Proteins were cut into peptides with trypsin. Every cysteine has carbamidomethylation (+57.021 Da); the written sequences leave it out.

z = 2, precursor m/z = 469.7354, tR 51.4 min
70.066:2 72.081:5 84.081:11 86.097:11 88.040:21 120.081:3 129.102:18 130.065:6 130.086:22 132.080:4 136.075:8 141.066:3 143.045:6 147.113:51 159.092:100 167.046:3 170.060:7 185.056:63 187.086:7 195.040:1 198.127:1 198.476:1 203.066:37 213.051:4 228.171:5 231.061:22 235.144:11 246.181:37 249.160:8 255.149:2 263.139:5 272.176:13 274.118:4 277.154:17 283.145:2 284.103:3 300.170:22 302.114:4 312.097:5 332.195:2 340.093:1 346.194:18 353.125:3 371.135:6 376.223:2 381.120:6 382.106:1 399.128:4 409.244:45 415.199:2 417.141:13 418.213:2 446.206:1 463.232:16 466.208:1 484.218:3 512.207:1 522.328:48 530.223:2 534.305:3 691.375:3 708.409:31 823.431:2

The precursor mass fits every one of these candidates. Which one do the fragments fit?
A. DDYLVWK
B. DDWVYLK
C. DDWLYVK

DDWLYVK (C).

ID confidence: 0.99
Interpreted peaks: immonium W = 159.092 | y1 = 147.113 | y4 = 522.328 | y3 = 409.244 | a2 = 203.066 | y2 = 246.181 | y5 = 708.409 | b2 = 231.061 | int. WL = 300.170 | y1-NH3 = 130.086 | a1 = 88.040 | y1-H2O = 129.102 | y5-NH3++ = 346.194 | int. LY = 277.154 | int. WLY = 463.232 | b3 = 417.141 | int. WL-CO = 272.176 | int. YV-CO = 235.144 | immonium K-NH3 = 84.081 | immonium L/I = 86.097 | int. LY-CO = 249.160 | immonium Y = 136.075 | immonium V = 72.081 | int. YV = 263.139 | y2-H2O = 228.171 | int. DW-CO = 274.118 | b3-H2O = 399.128 | int. DW = 302.114 | b2-H2O = 213.051 | y5-NH3 = 691.375 | b4 = 530.223 | int. DWL = 415.199 | int. LYV = 376.223 | y6 = 823.431